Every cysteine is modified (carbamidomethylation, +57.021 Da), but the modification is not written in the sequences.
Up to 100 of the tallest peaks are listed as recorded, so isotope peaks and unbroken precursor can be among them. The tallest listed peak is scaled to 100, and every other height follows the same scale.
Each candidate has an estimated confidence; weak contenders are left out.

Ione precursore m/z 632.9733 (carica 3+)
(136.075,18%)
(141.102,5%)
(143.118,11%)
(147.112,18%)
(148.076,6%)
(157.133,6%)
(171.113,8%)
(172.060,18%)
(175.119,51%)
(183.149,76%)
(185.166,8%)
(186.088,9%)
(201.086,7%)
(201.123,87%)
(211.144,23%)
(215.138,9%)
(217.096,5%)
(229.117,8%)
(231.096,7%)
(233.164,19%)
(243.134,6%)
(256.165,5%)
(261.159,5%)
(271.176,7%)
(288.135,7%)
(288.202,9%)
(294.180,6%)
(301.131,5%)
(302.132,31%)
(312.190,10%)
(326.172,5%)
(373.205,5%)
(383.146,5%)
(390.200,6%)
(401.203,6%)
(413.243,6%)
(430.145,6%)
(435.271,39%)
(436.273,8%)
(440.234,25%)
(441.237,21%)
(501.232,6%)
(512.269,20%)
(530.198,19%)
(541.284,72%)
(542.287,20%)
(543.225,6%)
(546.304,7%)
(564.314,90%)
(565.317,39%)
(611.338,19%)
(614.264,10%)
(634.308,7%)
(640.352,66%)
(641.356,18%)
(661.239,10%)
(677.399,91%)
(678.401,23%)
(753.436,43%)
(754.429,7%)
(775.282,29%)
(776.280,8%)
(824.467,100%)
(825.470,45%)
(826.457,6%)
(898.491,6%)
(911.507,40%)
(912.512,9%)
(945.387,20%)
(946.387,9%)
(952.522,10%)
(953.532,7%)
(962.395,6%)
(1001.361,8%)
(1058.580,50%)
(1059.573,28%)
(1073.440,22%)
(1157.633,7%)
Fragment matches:
m/z 175.12: y1
m/z 288.20: y2
m/z 435.27: y3
m/z 564.31: y4
m/z 677.40: y5
m/z 824.47: y6
m/z 952.52: y7
m/z 530.20: b4
m/z 661.24: b5
m/z 775.28: b6
m/z 945.39: b8
m/z 1073.44: b9
m/z 271.18: y2-NH3
m/z 546.30: y4-H2O
m/z 390.20: int(FLE)
m/z 136.08: Imm-Y
m/z 436.27: y3 M+1
m/z 565.32: y4 M+1
m/z 678.40: y5 M+1
m/z 776.28: b6 M+1
m/z 825.47: y6 M+1
m/z 946.39: b8 M+1
m/z 953.53: y7 M+1
Putative IDs:
1. NDYHMNLGQFLEFLR - 99%
PTMs: none; Theoretical neutral mass: 1895.8989 Da; Bond coverage: 10 of 14; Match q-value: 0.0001; Measured neutral mass: 1895.898 Da; Order not shown by the fragments: N1-H4, L7-G8
Another precursor seems to contribute: DLPITEAVFSALVTGHAR/3 at m/z 633.01, with b2 229.12, b3 326.17, y4 440.23, y5 541.28, y6 640.35, y7 753.44, y9 911.51, y10 1058.58

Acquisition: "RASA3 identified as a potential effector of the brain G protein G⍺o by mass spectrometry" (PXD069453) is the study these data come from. Source species: Mus musculus. Sample details: material: whole brain lysate immunoprecipitate; treatment: anti-Gαo IP, GDP; dose: 100 µM nucleotide; extract: gel plug in-gel tryptic digest. The digesting enzyme was trypsin. Instrument: Q Exactive Plus.